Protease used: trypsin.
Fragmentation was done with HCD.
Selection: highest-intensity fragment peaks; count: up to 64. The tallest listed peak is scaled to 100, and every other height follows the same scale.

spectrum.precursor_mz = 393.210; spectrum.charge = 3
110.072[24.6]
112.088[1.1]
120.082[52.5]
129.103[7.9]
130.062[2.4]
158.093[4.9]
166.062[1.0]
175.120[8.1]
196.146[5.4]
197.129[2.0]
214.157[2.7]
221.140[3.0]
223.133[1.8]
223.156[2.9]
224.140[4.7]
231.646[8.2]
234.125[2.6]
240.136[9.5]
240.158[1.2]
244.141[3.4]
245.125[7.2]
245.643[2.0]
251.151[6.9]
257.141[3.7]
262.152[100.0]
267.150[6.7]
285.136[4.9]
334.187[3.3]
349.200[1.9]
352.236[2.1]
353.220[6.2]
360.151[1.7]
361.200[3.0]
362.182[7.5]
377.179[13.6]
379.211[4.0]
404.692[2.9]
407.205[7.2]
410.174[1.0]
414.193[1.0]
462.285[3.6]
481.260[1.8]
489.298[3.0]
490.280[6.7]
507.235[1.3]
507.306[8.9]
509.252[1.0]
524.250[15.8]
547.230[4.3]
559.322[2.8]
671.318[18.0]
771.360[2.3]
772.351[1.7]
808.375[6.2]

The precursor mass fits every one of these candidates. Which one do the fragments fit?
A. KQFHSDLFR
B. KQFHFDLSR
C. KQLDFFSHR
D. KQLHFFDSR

(D)

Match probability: 0.99
Peak identities: 175.120: y1; 262.152: y2; 377.179: y3; 524.250: y4; 671.318: y5; 808.375: y6; 404.692: y6++; 507.306: b4; 158.093: y1-NH3; 244.141: y2-H2O; 245.125: y2-NH3; 360.151: y3-NH3; 240.136: b2-NH3; 352.236: b3-H2O; 353.220: b3-NH3; 489.298: b4-H2O; 490.280: b4-NH3; 245.643: b4-NH3++; 223.156: int. LH-CO; 251.151: int. LH; 257.141: int. HF-CO; 285.136: int. HF; 379.211: int. QLH; 410.174: int. FFD; 547.230: int. HFFD; 110.072: Imm-H; 112.088: Imm-R-NH3; 120.082: Imm-F